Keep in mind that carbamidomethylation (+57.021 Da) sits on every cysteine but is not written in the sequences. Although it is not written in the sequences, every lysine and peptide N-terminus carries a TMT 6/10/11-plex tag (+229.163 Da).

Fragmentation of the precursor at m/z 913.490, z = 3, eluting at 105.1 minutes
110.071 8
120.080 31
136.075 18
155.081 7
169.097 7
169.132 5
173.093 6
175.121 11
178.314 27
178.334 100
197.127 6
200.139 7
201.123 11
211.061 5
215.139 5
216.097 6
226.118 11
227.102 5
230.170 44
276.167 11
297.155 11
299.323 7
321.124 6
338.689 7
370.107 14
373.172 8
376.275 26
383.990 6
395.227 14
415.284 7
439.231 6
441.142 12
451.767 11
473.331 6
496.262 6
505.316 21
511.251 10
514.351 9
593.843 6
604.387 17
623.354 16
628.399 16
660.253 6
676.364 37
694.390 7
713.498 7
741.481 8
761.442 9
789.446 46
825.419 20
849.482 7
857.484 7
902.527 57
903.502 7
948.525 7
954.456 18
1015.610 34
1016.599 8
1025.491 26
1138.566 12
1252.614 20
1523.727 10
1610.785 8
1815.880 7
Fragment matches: 175.121 -> y1+; 276.167 -> y2+; 439.231 -> y3+; 623.354 -> y5+; 825.419 -> y7+; 954.456 -> y8+; 1025.491 -> y9+; 1138.566 -> y10+; 1252.614 -> y11+; 1523.727 -> y14+; 1610.785 -> y15+; 676.364 -> b4+; 789.446 -> b5+; 902.527 -> b6+; 1015.610 -> b7+; 201.123 -> internal LS; 373.172 -> internal LSGD; 120.080 -> imm. F; 136.075 -> imm. Y; 230.170 -> intact tag
Match: QFGNILILSGDVNLAESDLAYTR
Est. probability: 99%
Elemental formula: C119[13C]4H197N30[15N]O39
Calculated monoisotopic mass: 2737.4489 Da
Explained intensity: 47%
Bonds covered: 15 of 22
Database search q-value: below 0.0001
Protein: Spermine synthase (SMS, P52788)
Organism: Homo sapiens
Measured neutral mass: 2737.448 Da
Stretches of unproven order: Q1-N4, G10-V12, S17-D18, L19-A20

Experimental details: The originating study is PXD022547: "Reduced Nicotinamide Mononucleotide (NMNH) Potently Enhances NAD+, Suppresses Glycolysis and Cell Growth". Biological source: Homo sapiens. Sample details: material: cultured cells. Peptides were generated by digestion with trypsin. Setup: Orbitrap Fusion Lumos, HCD.